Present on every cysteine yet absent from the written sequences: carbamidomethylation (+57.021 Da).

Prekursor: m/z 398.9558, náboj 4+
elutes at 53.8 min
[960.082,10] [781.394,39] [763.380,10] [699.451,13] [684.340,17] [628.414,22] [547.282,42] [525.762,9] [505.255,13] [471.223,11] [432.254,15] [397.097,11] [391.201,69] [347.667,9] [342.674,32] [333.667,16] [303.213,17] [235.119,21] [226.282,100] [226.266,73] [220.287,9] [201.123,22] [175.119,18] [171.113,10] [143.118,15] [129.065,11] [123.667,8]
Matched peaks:
175.119,y1+ +R
303.213,y2+ +K
432.254,y3+ +E
547.282,y4+ +N[+0.9840]
684.340,y5+ +H
342.674,y5++
781.394,y6+ +P
391.201,y6++
505.255,y8++ +DI
129.065,b2+ +GA
471.223,b6+
333.667,y5-H2O++
763.380,y6-H2O+
143.118,int. GL-CO
171.113,int. GL
235.119,int. PH
Top hit: GALDGGLDIPHN[+0.9840]EKR (99%)
Theoretical neutral mass: 1591.7954 Da
Matched intensity: 55%
Bond coverage: 9 of 14
Precursor neutral mass: 1591.794 Da

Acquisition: The study covers Synechocystis sp. PCC 6803 and Chlamydomonas reinhardtii. Experimental condition: extract: co-immunoprecipitation eluate, in-gel trypsin digest. The enzyme used for digestion was trypsin. Fragmentation: HCD.